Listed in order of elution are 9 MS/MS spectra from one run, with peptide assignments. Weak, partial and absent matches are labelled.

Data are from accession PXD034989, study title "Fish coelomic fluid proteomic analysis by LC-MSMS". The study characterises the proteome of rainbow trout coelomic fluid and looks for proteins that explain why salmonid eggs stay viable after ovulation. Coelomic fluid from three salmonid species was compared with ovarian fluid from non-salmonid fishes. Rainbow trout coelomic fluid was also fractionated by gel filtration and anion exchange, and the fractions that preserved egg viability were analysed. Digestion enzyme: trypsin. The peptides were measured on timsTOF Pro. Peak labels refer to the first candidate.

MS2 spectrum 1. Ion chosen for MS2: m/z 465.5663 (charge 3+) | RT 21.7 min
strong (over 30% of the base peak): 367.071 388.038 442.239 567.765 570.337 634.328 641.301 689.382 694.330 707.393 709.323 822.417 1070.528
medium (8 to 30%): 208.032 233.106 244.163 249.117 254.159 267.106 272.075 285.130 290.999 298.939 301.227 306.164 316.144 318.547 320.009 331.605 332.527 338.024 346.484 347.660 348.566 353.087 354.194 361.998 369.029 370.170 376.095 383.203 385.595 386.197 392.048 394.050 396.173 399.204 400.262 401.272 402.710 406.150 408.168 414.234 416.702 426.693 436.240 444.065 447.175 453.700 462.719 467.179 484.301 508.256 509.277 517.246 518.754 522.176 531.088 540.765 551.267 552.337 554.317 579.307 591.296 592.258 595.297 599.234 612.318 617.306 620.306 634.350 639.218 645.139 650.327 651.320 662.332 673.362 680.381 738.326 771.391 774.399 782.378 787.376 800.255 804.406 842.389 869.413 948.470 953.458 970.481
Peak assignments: 244.163 y2; 386.197 y6++; 400.262 y3; 509.277 b4; 517.246 y8++; 567.765 y9++; 617.306 y5-NH3; 634.328 y5; 641.301 y10++; 707.393 y6-CH4SO; 771.391 y6; 822.417 y7-CH4SO; 1070.528 y9-CH4SO
Potential peptides:
- IFTFDHSM(ox)RPK (90%)

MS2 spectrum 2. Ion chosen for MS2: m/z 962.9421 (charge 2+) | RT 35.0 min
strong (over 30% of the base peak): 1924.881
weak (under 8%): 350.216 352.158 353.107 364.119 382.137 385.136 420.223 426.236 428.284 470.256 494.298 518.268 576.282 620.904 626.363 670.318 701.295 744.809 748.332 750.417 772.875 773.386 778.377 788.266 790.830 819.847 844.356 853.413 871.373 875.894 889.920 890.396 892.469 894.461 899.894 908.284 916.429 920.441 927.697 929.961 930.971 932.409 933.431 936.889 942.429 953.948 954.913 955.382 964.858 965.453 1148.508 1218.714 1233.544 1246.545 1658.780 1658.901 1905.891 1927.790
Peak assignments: 364.119 b3-H2O; 382.137 b3; 494.298 y4; 844.356 b7; 853.413 y7; 953.948 precursor-H2O++; 965.453 y8-NH3; 1658.780 y14; 1924.881 precursor
Potential peptides:
- HEDPEVHVEC(cam)QATFVK (90%)

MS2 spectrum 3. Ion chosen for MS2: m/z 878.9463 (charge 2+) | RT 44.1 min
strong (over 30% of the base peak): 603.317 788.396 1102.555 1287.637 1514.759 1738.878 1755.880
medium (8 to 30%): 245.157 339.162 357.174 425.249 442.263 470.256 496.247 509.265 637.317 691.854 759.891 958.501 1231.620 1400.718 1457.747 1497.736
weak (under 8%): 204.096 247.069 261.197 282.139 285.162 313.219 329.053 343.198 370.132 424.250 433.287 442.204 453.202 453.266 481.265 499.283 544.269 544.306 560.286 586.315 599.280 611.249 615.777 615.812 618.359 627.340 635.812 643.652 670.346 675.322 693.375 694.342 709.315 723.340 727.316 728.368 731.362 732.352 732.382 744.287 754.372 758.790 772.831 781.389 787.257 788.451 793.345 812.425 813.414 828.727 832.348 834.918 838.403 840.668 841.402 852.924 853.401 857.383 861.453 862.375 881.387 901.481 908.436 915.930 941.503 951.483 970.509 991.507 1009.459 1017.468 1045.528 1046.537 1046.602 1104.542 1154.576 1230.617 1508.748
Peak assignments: 339.162 b4-H2O; 357.174 b4; 442.263 a5; 470.256 b5; 509.265 b6-H2O; 603.317 y6; 615.812 y13++; 635.812 y14-NH3++; 691.854 y15-H2O++; 694.342 b8-H2O; 788.396 y8; 838.403 b10-H2O; 901.481 y9; 951.483 b11-H2O; 958.501 y10; 1045.528 y11; 1046.537 y11 iso1; 1102.555 y12; 1154.576 b13; 1230.617 y13; 1287.637 y14; 1400.718 y15; 1457.747 y16; 1497.736 y17-NH3; 1514.759 y17
Potential peptides:
- EIGGIGQGSGIGQGNSIGR (99%)

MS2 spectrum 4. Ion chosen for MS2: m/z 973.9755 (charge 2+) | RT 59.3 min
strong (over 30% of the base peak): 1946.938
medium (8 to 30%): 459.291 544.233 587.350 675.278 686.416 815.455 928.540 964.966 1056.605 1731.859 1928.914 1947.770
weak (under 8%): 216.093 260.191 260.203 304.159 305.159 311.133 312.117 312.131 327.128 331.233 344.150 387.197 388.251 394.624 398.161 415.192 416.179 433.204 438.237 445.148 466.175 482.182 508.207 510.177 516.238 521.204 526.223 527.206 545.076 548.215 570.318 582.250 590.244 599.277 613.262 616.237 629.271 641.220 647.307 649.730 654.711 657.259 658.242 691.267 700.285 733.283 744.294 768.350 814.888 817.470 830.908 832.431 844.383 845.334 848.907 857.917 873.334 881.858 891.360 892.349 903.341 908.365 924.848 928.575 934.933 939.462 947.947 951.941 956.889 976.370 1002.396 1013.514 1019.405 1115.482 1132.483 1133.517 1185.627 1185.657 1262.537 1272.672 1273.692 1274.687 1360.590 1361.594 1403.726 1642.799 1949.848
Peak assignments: 331.233 y3; 387.197 a4; 388.251 y4; 398.161 b4-NH3; 415.192 b4; 459.291 y5; 516.238 a5; 526.223 b5-H2O; 527.206 b5-NH3; 544.233 b5; 570.318 y6-NH3; 587.350 y6; 657.259 b6-H2O; 658.242 b6-NH3; 675.278 b6; 686.416 y7; 744.294 b7-H2O; 815.455 y8; 830.908 y15++; 857.917 y16-NH3++; 873.334 b8-H2O; 891.360 b8; 928.540 y9; 964.966 precursor-H2O++; 1002.396 b9-NH3; 1019.405 b9; 1056.605 y10; 1115.482 b10-NH3; 1132.483 b10; 1185.657 y11; 1272.672 y12; 1360.590 b12; 1361.594 b12 iso1; 1403.726 y13; 1642.799 y15-H2O; 1731.859 y16; 1946.938 precursor
Potential peptides:
- SQAQEMSEQLEVQAGALK (99%)

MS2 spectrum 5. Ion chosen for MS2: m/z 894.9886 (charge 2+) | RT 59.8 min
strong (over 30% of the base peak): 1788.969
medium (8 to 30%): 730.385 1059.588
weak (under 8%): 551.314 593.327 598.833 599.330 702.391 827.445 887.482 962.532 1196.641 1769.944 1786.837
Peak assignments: 551.314 y5; 593.327 b6; 598.833 y11++; 599.330 y11++ iso1; 702.391 a7; 730.385 b7; 827.445 b8; 962.532 y9; 1059.588 y10; 1196.641 y11; 1788.969 precursor
Potential peptides:
- GPPDLIHPPSARPPLPQ (90%)

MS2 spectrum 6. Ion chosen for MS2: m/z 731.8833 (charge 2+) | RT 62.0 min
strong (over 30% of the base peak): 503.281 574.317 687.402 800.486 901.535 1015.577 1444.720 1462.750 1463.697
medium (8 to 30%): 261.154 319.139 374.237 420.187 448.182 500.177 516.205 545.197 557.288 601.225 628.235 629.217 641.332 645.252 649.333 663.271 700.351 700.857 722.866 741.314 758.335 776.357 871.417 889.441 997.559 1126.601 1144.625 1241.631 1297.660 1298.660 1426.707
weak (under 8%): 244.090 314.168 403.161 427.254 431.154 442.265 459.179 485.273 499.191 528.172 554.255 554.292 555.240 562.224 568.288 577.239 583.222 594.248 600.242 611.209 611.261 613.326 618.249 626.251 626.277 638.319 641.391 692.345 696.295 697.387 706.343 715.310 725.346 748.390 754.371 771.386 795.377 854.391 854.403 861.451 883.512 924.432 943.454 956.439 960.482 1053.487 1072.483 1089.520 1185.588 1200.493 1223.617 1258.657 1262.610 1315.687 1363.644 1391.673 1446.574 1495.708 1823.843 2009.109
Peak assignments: 261.154 y2; 314.168 int(IAE); 319.139 b3; 374.237 y3; 420.187 a4; 427.254 int(LIAE); 431.154 b4-NH3; 442.265 y8-H2O++; 448.182 b4; 459.179 int(NENT); 485.273 y4-H2O; 503.281 y4; 545.197 b5-NH3; 557.288 y5-NH3; 562.224 b5; 574.317 y5; 663.271 b6; 687.402 y6; 776.357 b7; 800.486 y7; 889.441 b8; 901.535 y8; 943.454 b9-NH3; 960.482 b9; 997.559 y9-H2O; 1015.577 y9; 1072.483 b10-NH3; 1089.520 b10; 1126.601 y10-H2O; 1144.625 y10; 1241.631 y11-NH3; 1258.657 y11; 1315.687 y12; 1462.750 precursor
Potential peptides:
- FGNENTLIAEINK (50%)
- FGNENTLLAEINK (50%)
Leucine and isoleucine cannot be told apart here.

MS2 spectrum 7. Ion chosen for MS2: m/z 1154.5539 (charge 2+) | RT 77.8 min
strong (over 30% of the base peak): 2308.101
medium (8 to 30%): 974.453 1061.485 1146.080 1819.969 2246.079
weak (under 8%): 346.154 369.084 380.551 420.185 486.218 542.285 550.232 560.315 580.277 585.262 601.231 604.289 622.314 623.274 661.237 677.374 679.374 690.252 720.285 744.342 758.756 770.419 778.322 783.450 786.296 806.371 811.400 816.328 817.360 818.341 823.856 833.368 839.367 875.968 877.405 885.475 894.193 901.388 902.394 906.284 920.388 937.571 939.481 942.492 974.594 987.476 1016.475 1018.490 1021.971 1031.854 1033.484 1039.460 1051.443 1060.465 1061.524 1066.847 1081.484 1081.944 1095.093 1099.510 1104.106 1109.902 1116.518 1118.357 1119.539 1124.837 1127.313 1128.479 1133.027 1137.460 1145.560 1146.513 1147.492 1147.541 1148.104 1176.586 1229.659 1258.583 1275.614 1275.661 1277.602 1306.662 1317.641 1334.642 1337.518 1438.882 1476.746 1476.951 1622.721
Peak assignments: 720.285 b6; 778.322 y6; 816.328 b7-NH3; 833.368 b7; 877.405 y7; 902.394 b8-H2O; 920.388 b8; 974.453 y8; 1033.484 b9; 1061.485 y9; 1116.518 b10-H2O; 1145.560 precursor-H2O++; 1258.583 y11-NH3; 1275.614 y11; 1334.642 b12; 2308.101 precursor
Potential peptides:
- LTM(ox)ENDLSLTISPVMVEDER (90%)

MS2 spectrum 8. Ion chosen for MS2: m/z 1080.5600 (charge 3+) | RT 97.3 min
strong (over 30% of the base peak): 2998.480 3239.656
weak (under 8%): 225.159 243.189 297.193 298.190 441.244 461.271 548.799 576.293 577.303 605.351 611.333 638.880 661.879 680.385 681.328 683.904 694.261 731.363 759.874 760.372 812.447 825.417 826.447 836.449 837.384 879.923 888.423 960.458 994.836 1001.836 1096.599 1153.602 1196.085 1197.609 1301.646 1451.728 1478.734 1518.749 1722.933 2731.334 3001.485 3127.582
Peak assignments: 225.159 b2-NH3; 297.193 int(KPA); 461.271 y4; 548.799 b10++; 576.293 y5; 661.879 b12++; 731.363 y12++; 759.874 y13++; 760.372 y13++ iso1; 836.449 y7; 879.923 y16-NH3++; 888.423 y16++; 1096.599 b10; 1197.609 y10; 1301.646 y24++; 1518.749 y13; 2731.334 y25; 2998.480 y28; 3239.656 precursor
Potential peptides:
- IKPAVETLDELLAAGEAGTYDFVFIDADKK (90%)

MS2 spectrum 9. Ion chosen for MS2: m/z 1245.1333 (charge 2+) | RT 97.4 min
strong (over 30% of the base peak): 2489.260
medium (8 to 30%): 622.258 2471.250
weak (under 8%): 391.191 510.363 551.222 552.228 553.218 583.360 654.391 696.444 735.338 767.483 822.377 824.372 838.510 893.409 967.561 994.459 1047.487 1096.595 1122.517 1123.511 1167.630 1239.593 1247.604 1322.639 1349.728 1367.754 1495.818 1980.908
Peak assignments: 391.191 y3; 510.363 b5; 551.222 y4; 622.258 y5; 696.444 b6; 735.338 y6; 767.483 b7; 822.377 y7; 838.510 b8; 893.409 y8; 967.561 b9; 994.459 y9; 1096.595 b10; 1122.517 y10; 1123.511 y10 iso1; 1167.630 b11; 1322.639 y12; 1349.728 b13-H2O; 1367.754 b13; 1495.818 b14; 2489.260 precursor
Potential peptides:
- ILGLLWAAEEASLQTASLAC(cam)SER (99%)